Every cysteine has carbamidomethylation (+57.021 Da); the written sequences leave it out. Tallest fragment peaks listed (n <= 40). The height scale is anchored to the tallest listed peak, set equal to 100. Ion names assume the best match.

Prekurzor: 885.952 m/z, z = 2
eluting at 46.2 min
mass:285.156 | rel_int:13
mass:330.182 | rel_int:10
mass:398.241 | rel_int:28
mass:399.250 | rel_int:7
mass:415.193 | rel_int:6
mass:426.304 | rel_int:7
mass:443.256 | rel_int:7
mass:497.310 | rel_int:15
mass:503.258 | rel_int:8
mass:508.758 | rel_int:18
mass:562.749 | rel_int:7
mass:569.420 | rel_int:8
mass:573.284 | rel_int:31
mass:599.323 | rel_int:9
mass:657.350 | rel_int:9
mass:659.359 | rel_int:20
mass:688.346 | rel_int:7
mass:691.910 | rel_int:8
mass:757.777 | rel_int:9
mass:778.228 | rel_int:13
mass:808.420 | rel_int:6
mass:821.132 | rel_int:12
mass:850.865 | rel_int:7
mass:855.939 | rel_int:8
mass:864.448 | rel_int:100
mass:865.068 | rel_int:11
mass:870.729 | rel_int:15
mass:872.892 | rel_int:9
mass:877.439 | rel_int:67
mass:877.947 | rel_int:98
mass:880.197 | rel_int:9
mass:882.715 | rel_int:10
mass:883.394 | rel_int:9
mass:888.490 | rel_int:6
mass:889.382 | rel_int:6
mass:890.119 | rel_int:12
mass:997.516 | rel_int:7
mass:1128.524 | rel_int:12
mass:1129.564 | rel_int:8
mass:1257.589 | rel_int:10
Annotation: 503.258 (y4); 659.359 (y5); 508.758 (y8++); 573.284 (y9++); 285.156 (b2); 398.241 (b3); 497.310 (b4); 997.516 (b8); 415.193 (y3-NH3); 1128.524 (y9-NH3); 1257.589 (y10-NH3); 877.439 (p-NH3++); 877.947 (p-NH3++ isotope)
Proposed sequence: (carb)-IQLVEEELDRAQER - 0.90
Elemental formula: C73H123N23O28
Calculated monoisotopic mass: 1769.8908 Da
Explained intensity: 51%
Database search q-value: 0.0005
Neutral mass: 1769.889 Da
Residues the ladder does not order: I1-Q2, E7-L8, A11-R14

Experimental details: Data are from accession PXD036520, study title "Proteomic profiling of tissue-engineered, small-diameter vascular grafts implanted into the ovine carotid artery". Source species: Ovis aries. Protease used: trypsin. Instrument: timsTOF Pro.